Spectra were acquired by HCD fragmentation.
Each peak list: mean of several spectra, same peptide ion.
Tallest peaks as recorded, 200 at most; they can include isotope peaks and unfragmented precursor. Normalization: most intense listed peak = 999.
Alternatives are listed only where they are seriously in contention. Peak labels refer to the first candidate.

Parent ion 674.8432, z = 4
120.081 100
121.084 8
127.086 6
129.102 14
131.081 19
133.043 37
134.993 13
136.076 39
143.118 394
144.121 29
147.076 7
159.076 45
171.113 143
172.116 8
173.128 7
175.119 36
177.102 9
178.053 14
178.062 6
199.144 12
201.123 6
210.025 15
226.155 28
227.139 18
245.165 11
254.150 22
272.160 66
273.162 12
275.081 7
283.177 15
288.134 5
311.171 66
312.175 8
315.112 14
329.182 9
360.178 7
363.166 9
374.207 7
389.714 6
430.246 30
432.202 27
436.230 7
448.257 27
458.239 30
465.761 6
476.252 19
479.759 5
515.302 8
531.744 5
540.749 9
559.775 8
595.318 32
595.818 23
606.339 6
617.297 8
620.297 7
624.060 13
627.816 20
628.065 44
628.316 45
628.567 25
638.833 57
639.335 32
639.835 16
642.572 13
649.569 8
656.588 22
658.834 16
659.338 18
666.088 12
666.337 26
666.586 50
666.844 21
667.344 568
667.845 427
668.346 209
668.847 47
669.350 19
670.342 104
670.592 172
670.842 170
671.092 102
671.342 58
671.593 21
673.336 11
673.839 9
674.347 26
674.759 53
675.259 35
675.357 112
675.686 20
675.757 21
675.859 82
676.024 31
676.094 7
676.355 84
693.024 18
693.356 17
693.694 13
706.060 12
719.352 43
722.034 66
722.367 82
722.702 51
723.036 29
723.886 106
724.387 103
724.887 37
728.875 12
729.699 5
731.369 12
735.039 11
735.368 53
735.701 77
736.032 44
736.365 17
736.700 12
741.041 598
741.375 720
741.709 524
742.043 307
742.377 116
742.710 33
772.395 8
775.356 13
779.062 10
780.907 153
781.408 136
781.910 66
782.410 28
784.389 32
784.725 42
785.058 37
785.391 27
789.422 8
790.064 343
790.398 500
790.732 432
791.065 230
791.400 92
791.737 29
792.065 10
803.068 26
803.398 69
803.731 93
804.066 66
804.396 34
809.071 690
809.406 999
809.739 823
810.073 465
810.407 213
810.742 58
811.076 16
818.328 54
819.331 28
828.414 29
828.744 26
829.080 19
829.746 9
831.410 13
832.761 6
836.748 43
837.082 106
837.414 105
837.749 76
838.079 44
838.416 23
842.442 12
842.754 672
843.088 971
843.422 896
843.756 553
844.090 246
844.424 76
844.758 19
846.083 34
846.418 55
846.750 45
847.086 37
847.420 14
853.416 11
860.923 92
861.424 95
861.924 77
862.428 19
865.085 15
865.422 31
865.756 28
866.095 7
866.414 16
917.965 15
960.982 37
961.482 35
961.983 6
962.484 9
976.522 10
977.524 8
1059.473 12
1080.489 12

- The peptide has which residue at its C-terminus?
  That is arginine (R).

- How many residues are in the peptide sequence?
  Residue count: 26.

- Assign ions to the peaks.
  120.081 is F immonium, 121.084 is F immonium 13C, 131.081 is internal TG-CO, 133.043 is C(cam) immonium, 143.118 is a2, 144.121 is a2 13C, 159.076 is internal TG, 171.113 is b2, 172.116 is b2 13C, 173.128 is internal SL-CO, 175.119 is y1, 201.123 is internal SL, 254.150 is b3-H2O, 272.160 is b3, 273.162 is b3 13C, 275.081 is internal C(+57.02)N, 311.171 is b4-H2O, 312.175 is b4-H2O 13C, 315.112 is internal C(+57.02)GP, 329.182 is b4, 363.166 is internal TGFG, 436.230 is y4, 448.257 is a5, 458.239 is b5-H2O, 476.252 is b5, 479.759 is b10-H2O++, 515.302 is y10++, 559.775 is b11-H2O++, 595.318 is y11++, 595.818 is y11++ 13C, 606.339 is y6, 638.833 is y12++, 639.335 is y12++ 13C, 639.835 is y12++ 13C2, 658.834 is y13-NH3++, 659.338 is y13-NH3++ 13C, 667.344 is y13++, 667.845 is y13++ 13C, 668.346 is y13++ 13C2, 668.847 is y13++ 13C3, 670.342 is precursor-H2O++++, 670.592 is precursor-NH3++++, 670.842 is precursor-NH3++++ 13C, 671.092 is precursor-NH3++++ 13C2, 671.342 is precursor-NH3++++ 13C3, 693.024 is y19+++, 693.356 is y19+++ 13C, 693.694 is y19+++ 13C2, 722.034 is y20+++, 722.367 is y20+++ 13C, 722.702 is y20+++ 13C2, 723.036 is y20+++ 13C3, 723.886 is y14++, 724.387 is y14++ 13C, 724.887 is y14++ 13C2, 741.041 is y21+++, 741.375 is y21+++ 13C, 741.709 is y21+++ 13C2, 742.043 is y21+++ 13C3, 772.395 is y15-NH3++, 780.907 is y15++, 781.408 is y15++ 13C, 781.910 is y15++ 13C2, 782.410 is y15++ 13C3, 790.064 is y22+++, 790.398 is y22+++ 13C, 790.732 is y22+++ 13C2, 791.065 is y22+++ 13C3, 809.071 is y23+++, 809.406 is y23+++ 13C, 809.739 is y23+++ 13C2, 810.073 is y23+++ 13C3, 842.754 is y24+++, 843.088 is y24+++ 13C, 843.422 is y24+++ 13C2, 843.756 is y24+++ 13C3, 860.923 is y16++, 861.424 is y16++ 13C, 861.924 is y16++ 13C2, 862.428 is y16++ 13C3, 960.982 is y18++, 961.482 is y18++ 13C, 961.983 is y18++ 13C2, 962.484 is y18++ 13C3, 976.522 is b10, 977.524 is b10 13C

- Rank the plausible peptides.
  GLTGFGSRSLC(+57.02)NLGSC(+57.02)GPRIAVGGFR
Estimated probability: 99%

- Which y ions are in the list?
  y1, y4, y6, y10, y11, y12, y13, y14, y15, y16, y18, y19, y20, y21, y22, y23 and y24.

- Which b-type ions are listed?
  b2, b3, b4, b5 and b10.